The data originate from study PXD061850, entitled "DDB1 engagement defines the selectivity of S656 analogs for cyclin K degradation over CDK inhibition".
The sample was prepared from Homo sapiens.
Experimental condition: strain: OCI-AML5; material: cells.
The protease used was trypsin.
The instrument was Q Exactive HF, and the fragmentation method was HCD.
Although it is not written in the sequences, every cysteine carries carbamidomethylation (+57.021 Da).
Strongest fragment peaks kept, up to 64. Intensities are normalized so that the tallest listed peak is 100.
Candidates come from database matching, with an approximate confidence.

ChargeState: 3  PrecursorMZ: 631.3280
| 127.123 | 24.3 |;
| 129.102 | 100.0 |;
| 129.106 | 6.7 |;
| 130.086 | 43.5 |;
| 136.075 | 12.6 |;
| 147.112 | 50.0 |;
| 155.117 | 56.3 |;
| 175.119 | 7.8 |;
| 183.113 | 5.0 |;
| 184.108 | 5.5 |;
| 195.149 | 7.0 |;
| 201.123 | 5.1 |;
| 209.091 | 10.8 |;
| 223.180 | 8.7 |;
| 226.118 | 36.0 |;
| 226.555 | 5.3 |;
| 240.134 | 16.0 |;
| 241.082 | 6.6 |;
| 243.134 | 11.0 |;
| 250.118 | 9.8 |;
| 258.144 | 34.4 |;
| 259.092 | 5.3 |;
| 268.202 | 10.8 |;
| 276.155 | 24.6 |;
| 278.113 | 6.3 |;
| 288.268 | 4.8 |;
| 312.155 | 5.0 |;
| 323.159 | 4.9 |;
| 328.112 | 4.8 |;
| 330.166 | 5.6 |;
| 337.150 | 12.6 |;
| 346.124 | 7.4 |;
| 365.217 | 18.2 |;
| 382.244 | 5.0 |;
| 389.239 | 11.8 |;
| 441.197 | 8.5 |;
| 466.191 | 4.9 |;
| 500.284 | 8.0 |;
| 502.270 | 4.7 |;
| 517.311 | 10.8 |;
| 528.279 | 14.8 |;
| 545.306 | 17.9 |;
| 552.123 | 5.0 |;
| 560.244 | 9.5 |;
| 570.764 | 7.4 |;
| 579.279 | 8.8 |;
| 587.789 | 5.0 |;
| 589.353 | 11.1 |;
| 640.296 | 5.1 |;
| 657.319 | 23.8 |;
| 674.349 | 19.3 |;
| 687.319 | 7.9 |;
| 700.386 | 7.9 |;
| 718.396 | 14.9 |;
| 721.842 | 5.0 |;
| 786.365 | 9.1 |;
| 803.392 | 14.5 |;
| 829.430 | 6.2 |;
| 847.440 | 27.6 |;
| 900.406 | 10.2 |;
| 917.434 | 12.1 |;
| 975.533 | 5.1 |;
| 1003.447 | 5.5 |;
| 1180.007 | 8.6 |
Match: (+26)-KLNYEENKEESLLEK [probable, 90%]
Explained intensity: 78%
Cleavages seen: 13 of 14
Order not fixed by the main ion series: S11-L12
What each peak is:
| 127.123 | 24.3 | [a1];
| 129.102 | 100.0 | [y1-H2O];
| 129.106 | 6.7 | [?];
| 130.086 | 43.5 | [y1-NH3];
| 136.075 | 12.6 | [Imm-Y];
| 147.112 | 50.0 | [y1];
| 155.117 | 56.3 | [b1];
| 175.119 | 7.8 | [?];
| 183.113 | 5.0 | [b3-NH3++];
| 184.108 | 5.5 | [?];
| 195.149 | 7.0 | [?];
| 201.123 | 5.1 | [SL internal];
| 209.091 | 10.8 | [?];
| 223.180 | 8.7 | [?];
| 226.118 | 36.0 | [?];
| 226.555 | 5.3 | [?];
| 240.134 | 16.0 | [?];
| 241.082 | 6.6 | [EE-H2O internal];
| 243.134 | 11.0 | [LE internal];
| 250.118 | 9.8 | [NY-CO internal];
| 258.144 | 34.4 | [y2-H2O];
| 259.092 | 5.3 | [EE internal];
| 268.202 | 10.8 | [b2];
| 276.155 | 24.6 | [y2];
| 278.113 | 6.3 | [NY internal];
| 288.268 | 4.8 | [?];
| 312.155 | 5.0 | [ESL-H2O internal];
| 323.159 | 4.9 | [?];
| 328.112 | 4.8 | [EES-H2O internal];
| 330.166 | 5.6 | [ESL internal];
| 337.150 | 12.6 | [?];
| 346.124 | 7.4 | [EES internal];
| 365.217 | 18.2 | [b3-NH3];
| 382.244 | 5.0 | [b3];
| 389.239 | 11.8 | [y3];
| 441.197 | 8.5 | [?];
| 466.191 | 4.9 | [?];
| 500.284 | 8.0 | [?];
| 502.270 | 4.7 | [?];
| 517.311 | 10.8 | [a4];
| 528.279 | 14.8 | [b4-NH3];
| 545.306 | 17.9 | [b4];
| 552.123 | 5.0 | [?];
| 560.244 | 9.5 | [?];
| 570.764 | 7.4 | [?];
| 579.279 | 8.8 | [b9-NH3++];
| 587.789 | 5.0 | [b9++];
| 589.353 | 11.1 | [y5];
| 640.296 | 5.1 | [?];
| 657.319 | 23.8 | [b5-NH3];
| 674.349 | 19.3 | [b5];
| 687.319 | 7.9 | [b11-NH3++];
| 700.386 | 7.9 | [y6-H2O];
| 718.396 | 14.9 | [y6];
| 721.842 | 5.0 | [?];
| 786.365 | 9.1 | [b6-NH3];
| 803.392 | 14.5 | [b6];
| 829.430 | 6.2 | [y7-H2O];
| 847.440 | 27.6 | [y7];
| 900.406 | 10.2 | [b7-NH3];
| 917.434 | 12.1 | [b7];
| 975.533 | 5.1 | [y8];
| 1003.447 | 5.5 | [?];
| 1180.007 | 8.6 | [?]